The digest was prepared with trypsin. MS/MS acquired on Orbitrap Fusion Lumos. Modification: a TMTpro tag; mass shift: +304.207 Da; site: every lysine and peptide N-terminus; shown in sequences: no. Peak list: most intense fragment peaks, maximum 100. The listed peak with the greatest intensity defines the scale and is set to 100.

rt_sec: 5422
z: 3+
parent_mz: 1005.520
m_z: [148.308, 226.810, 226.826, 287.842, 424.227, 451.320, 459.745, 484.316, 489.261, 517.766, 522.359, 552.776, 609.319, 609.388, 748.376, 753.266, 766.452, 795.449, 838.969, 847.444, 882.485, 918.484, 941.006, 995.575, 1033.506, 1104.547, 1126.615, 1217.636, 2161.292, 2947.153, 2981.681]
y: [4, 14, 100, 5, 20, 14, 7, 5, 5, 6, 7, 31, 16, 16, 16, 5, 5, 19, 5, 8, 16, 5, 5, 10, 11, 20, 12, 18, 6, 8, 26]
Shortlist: {"AEAGDVAN(deam)AILDGTDAVMLSGESAK": 0.99}
PTMs: deamidation on N8; Elemental formula: C115[13C]14H214N28[15N]4O47S; Intensity explained: 39%; Neutral mass: 3013.538 Da; Order taken from the database: A1-D5, L11-V17, G21-E22
Marked peaks: 451.32 is y1; 522.36 is y2; 609.39 is y3; 748.38 is b5; 795.45 is y5; 847.44 is b6; 882.49 is y6; 918.48 is b7; 995.58 is y7; 1033.51 is b8; 1104.55 is b9; 1126.62 is y8; 1217.64 is b10